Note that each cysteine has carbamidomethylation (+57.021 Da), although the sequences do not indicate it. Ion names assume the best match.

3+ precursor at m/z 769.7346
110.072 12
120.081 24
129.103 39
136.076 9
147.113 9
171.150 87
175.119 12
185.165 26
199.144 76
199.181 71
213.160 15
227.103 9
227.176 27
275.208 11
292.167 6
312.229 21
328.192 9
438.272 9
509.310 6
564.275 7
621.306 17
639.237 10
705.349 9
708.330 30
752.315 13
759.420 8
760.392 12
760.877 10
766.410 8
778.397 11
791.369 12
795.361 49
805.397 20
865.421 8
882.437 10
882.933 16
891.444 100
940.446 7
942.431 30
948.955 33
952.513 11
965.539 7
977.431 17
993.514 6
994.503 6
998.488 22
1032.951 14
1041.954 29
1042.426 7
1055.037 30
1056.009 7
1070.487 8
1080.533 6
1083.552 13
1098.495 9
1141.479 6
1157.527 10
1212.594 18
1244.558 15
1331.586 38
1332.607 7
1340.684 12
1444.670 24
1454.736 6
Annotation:
ion	m/z
y1+	147.11
y2+	275.21
y3+	438.27
y4+	509.31
y6+	766.41
y8+	952.51
y9+	1083.55
y10+	1212.59
y11+	1340.68
y12+	1454.74
y13++	778.40
y15++	891.44
y16++	948.96
y17++	998.49
y18++	1055.04
b2+	199.14
b3+	312.23
y1-H2O+	129.10
y15-H2O++	882.44
y15-NH3++	882.93
y16-NH3++	940.45
a2+	171.15
int VI-CO	185.17
int VI	213.16
int PE	227.10
int YK	292.17
immonium Y	136.08
Potential peptides:
  VVIVDPETNKEMSVQEAYKK	high, 99%
Modifications: none
Share of listed intensity explained: 51%
Backbone bonds with an ion: 15 of 19
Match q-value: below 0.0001
From protein: Desmoplakin (DSP, P15924)
Position in protein: 2466-2485
Order taken from the database: P6-E7, S13-V14, Q15-E16

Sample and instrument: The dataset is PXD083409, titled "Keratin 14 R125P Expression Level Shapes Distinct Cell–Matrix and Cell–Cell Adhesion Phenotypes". organism=Homo sapiens. Conditions of this sample: material: integrin adhesion complexes from keratinocytes; time: 72 h culture; extract: DTBP-crosslinked integrin adhesion complex isolation, in-gel trypsin digestion. Proteolytic enzyme: trypsin. Measured on Q Exactive HF.